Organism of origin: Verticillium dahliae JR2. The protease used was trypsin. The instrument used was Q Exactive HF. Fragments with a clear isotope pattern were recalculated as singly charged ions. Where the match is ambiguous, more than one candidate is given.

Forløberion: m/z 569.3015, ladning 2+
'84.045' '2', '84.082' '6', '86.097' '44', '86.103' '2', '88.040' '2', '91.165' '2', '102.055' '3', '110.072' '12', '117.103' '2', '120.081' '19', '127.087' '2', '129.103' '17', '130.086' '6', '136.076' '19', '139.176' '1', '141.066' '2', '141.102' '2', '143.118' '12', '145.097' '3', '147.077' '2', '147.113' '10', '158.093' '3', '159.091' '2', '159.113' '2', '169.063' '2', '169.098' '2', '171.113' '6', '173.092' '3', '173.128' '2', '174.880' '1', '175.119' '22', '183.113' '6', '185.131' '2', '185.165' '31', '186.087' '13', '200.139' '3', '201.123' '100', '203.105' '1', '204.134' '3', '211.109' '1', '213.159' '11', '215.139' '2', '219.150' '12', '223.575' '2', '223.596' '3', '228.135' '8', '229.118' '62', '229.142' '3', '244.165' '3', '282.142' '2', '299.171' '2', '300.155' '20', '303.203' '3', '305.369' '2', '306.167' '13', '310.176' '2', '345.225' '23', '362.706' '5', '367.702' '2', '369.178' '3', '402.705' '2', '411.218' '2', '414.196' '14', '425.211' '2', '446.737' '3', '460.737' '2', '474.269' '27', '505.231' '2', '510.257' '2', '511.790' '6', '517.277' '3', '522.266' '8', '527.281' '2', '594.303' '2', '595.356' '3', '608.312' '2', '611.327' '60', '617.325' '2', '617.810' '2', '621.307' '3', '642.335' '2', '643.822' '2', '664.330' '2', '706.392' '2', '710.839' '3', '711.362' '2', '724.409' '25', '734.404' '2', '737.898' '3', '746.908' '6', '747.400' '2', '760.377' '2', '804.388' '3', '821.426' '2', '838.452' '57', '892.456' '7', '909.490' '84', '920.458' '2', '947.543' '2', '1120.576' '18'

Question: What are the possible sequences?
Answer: DLANLHEGLR (0.99)

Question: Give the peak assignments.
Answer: y1 at 175.119, y3 at 345.225, y4 at 474.269, y5 at 611.327, y5(2+) at 306.167, y6 at 724.409, y6(2+) at 362.706, y7 at 838.452, y8 at 909.490, y9(2+) at 511.790, b2 at 229.118, b3 at 300.155, b4 at 414.196, b5 at 527.281, y1-17 at 158.093, y5-17 at 594.303, y6-18 at 706.392, y7-17 at 821.426, y7-17(2+) at 411.218, y8-17 at 892.456, y8-17(2+) at 446.737, b2-18 at 211.109, b3-18 at 282.142, b5-17 at 510.257, a1 at 88.040, a2 at 201.123, int(GL-28) at 143.118, int(GL) at 171.113, int(AN) at 186.087, int(NL-28) at 200.139, int(NL) at 228.135, int(LAN) at 299.171, imm E-18 at 84.045, imm L/I at 86.097, imm E at 102.055, imm H at 110.072

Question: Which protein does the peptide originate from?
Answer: GrpE protein homolog (BJF96_g454, A0A2J8EMD9), residues 166 to 175.

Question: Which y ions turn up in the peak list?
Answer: y1, y3, y4, y5, y6, y7, y8 and y9.

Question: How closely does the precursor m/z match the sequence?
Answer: Calculation gives m/z 569.3042, hence an error of -4.7 ppm.

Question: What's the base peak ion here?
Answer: m/z 201.123 is assigned as a2, that is, the first 2 residues (DL), charge 1+, minus CO.